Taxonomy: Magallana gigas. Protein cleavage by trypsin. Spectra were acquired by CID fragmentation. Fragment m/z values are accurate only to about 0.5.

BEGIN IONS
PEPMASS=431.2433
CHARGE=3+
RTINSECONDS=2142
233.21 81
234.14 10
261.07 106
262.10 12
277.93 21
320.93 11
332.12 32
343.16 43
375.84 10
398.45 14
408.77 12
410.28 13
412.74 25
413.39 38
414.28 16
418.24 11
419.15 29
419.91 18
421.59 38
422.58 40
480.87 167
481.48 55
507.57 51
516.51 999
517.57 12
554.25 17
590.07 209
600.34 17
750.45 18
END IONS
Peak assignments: 233.21: a2, 261.07: b2, 332.12: b3, 480.87: y9++, 516.51: y10++ or y5, 590.07: y11++
Candidate peptides:
- IFAPLPHTGNPK 90%
Backbone bonds with an ion: 3 of 11 | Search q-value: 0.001 | Protein's organism: Magallana gigas | Observed mass: 1290.708 Da